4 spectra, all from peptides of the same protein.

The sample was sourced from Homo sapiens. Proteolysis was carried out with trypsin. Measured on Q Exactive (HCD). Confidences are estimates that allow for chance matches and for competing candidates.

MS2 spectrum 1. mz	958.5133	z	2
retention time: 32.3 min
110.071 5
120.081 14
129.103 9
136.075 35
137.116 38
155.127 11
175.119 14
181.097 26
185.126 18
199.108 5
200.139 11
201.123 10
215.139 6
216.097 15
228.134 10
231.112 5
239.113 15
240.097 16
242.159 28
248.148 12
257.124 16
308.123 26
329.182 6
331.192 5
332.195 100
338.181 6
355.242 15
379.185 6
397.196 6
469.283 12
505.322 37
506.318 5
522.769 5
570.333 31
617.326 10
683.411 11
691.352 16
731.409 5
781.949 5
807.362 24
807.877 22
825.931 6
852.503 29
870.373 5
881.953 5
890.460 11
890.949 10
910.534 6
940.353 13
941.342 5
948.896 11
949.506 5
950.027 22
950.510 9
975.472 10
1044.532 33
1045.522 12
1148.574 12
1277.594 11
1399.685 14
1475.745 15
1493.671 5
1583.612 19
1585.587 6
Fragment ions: 137.12 y1-H2O, 155.13 y1, 242.16 y2, 248.15 b2-H2O, 355.24 y3, 379.19 b3-H2O, 397.20 b3, 469.28 y4, 570.33 y5, 683.41 y6, 825.93 y14++, 870.37 b7, 881.95 y15-NH3++, 890.46 y15++, 910.53 y8, 949.51 precursor-H2O++
Rank 1: K(+8)EMTNEEK(+8)NIITNLSK(+8)
Chance of being right: 99%

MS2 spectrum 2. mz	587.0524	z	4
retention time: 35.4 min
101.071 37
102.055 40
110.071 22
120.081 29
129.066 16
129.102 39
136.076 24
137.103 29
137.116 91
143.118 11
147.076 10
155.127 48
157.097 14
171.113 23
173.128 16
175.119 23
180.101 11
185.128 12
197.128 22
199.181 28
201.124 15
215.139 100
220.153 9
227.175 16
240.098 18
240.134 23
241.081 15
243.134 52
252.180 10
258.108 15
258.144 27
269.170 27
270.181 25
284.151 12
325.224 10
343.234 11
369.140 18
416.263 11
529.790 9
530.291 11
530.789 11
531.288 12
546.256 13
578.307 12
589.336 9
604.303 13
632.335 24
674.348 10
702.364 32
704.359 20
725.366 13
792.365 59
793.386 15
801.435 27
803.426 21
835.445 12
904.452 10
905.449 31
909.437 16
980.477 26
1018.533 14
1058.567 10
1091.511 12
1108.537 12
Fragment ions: 101.07 Q immonium, 102.06 E immonium, 137.12 y1-H2O, 155.13 y1, 215.14 a2, 243.13 b2, 269.17 y2, 546.26 y9-NH3++, 604.30 y10++, 674.35 b11-H2O++, 725.37 y12++, 909.44 y7, 980.48 y8, 1091.51 y9-NH3, 1108.54 y9
Rank 1: LEEQLM(ox)K(+8)LEVQATDR(+10)EENK(+8)
Chance of being right: 99%

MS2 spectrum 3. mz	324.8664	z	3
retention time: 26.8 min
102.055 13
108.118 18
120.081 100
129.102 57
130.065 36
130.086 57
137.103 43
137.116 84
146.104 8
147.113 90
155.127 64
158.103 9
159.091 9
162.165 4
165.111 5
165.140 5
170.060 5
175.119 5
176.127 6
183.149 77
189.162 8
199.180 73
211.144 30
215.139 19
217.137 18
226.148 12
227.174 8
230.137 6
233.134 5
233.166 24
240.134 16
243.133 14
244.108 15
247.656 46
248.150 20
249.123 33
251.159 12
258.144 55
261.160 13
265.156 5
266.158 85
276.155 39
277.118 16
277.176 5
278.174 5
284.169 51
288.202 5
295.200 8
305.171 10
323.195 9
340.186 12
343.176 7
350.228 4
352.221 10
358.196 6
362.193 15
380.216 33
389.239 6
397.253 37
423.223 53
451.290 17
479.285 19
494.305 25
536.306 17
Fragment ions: 102.06 E immonium, 137.12 y1-H2O, 155.13 y1, 159.09 W immonium, 247.66 y4++, 266.16 y2-H2O, 284.17 y2, 295.20 a2, 323.20 b2, 340.19 PIE internal, 343.18 WGV internal, 352.22 a3, 380.22 b3, 397.25 y3, 451.29 a4, 479.29 b4, 494.31 y4
Rank 1: K(+8)WGVPIEK(+8)
Chance of being right: 99%

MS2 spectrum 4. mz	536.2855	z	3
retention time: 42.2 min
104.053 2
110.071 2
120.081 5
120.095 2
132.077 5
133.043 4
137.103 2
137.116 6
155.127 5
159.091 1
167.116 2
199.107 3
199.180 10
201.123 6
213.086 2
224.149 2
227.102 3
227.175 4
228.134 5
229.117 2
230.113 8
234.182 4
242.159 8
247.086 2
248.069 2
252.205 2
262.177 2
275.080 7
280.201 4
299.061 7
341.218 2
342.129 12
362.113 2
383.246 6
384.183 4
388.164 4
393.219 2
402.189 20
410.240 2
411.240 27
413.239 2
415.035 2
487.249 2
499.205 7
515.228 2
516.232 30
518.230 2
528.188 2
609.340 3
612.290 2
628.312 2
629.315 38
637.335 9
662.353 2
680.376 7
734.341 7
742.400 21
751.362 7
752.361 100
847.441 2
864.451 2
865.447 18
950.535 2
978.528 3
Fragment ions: 104.05 M immonium, 133.04 C(cam) immonium, 137.12 y1-H2O, 155.13 y1, 199.11 PE-CO internal, 199.18 II-CO internal, 201.12 DI-CO internal, 224.15 y2-H2O, 227.10 PE internal, 227.18 II internal, 228.13 IN internal, 229.12 DI internal, 242.16 y2, 247.09 NC(cam)-CO internal, 248.07 C(cam)S internal, 252.21 a2, 275.08 NC(cam) internal, 280.20 b2, 341.22 IIN internal, 342.13 PED internal, 362.11 NC(cam)S internal, 383.25 a3, 388.16 INC(cam) internal, 402.19 y3, 411.24 b3, 499.21 y4-NH3, 516.23 y4, 609.34 a5, 612.29 y5-NH3, 629.32 y5, 637.34 b5, 742.40 y6, 752.36 b6, 847.44 b7-H2O, 865.45 b7, 950.54 a8, 978.53 b8
Rank 1: R(+10)IMPEDIIINC(cam)SK(+8)
Chance of being right: 99%

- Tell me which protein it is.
  DNA topoisomerase 1 (TOP1, P11387).

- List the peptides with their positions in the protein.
  KEMTNEEKNIITNLSK (284-299), RIMPEDIIINCSK (376-388), LEEQLMKLEVQATDREENK (694-712), KWGVPIEK (735-742).

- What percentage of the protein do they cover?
  7% (56 of 765 residues).